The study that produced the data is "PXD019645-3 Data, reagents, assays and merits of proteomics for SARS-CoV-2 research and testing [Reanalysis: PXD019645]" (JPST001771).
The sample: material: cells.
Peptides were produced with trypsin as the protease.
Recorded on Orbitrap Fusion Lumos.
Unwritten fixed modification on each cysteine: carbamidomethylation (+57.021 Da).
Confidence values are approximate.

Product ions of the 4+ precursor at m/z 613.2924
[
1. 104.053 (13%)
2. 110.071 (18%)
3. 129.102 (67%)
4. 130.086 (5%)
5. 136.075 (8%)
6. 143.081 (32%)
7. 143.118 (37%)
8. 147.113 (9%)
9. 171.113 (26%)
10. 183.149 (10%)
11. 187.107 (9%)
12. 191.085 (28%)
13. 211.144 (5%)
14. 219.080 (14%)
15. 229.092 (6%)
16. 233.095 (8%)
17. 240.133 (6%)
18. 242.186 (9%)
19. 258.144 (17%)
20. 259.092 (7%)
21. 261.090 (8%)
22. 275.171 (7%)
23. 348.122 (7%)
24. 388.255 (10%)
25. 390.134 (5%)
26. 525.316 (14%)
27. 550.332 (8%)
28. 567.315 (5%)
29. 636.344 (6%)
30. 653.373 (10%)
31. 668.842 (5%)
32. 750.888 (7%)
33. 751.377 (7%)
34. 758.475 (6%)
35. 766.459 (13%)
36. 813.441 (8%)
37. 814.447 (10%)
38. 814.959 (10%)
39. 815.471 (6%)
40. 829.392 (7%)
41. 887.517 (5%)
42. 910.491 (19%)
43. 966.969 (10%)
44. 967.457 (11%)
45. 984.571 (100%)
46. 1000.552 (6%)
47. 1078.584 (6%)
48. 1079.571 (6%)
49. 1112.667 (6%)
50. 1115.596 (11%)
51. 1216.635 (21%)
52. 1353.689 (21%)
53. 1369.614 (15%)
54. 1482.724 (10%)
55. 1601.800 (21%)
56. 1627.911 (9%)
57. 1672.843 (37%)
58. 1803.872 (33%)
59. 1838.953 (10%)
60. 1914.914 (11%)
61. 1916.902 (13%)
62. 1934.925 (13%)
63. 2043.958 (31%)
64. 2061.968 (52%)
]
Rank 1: VASMEEMATFHTDAYLQHLQK (prob. 0.99)
Elemental formula: C107H164N28O34S2
Precursor error: -0.0 ppm
Bond coverage: 18 of 20
Peak annotations:
mz,ion
104.053,immonium M
110.071,immonium H
129.102,y_1-H2O
130.086,y_1-NH3
136.075,immonium Y
143.118,a_2
147.113,y_1
171.113,b_2
191.085,internal SM-CO
219.080,internal SM
233.095,internal ME-CO
240.133,b_3-H2O
258.144,b_3
259.092,internal EE
261.090,internal ME
275.171,y_2
348.122,internal SME
388.255,y_3
390.134,internal MEE
525.316,y_4
636.344,y_5-NH3
653.373,y_5
668.842,y_11-NH3^2
750.888,y_12^2
766.459,y_6
966.969,y_16^2
1000.552,y_8
1115.596,y_9
1216.635,y_10
1353.689,y_11
1482.724,y_12-H2O
1601.800,y_13
1672.843,y_14
1803.872,y_15
1914.914,y_16-H2O
2043.958,y_17-H2O
2061.968,y_17